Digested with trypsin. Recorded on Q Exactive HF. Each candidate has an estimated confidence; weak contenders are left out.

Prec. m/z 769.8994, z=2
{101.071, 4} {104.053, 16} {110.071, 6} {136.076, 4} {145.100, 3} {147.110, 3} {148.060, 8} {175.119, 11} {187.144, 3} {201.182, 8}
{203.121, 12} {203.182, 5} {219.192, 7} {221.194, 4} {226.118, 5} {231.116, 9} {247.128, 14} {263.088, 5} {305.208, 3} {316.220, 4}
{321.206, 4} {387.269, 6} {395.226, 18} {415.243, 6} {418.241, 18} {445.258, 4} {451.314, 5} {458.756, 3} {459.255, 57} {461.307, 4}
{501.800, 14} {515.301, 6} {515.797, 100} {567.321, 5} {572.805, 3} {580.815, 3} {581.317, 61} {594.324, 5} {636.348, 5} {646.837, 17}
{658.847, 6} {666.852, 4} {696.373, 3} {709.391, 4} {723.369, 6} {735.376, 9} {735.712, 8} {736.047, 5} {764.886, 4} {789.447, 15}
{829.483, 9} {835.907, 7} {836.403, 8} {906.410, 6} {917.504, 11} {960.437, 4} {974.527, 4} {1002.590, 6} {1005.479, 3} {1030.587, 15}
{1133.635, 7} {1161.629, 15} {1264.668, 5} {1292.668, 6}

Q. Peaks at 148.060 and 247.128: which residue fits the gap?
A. The interval measures 99.068 and matches valine (V), residue mass 99.068.

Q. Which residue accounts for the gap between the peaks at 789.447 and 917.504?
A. A residue mass of 128.059, that of glutamine (Q), matches the observed gap of 128.057.

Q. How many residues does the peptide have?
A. 10 residues in total.

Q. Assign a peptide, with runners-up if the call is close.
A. (+304.21)-RVNDQLMMVE (prob. 0.99)

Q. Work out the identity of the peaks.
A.
mz,ion
101.071,Imm-Q
104.053,Imm-M
148.060,y1
203.121,internal MV-CO
231.116,internal MV
247.128,y2
263.088,internal MM
305.208,cleaved tag
459.255,b5 2+
461.307,b1
515.797,b6 2+
572.805,b7-NH3 2+
581.317,b7 2+
646.837,b8 2+
696.373,b9 2+
789.447,b4
917.504,b5
1002.590,a6
1030.587,b6
1133.635,a7
1161.629,b7
1264.668,a8
1292.668,b8

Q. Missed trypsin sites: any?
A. 1 (after R1).

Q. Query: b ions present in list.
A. b1, b4, b5, b6, b7, b8 and b9.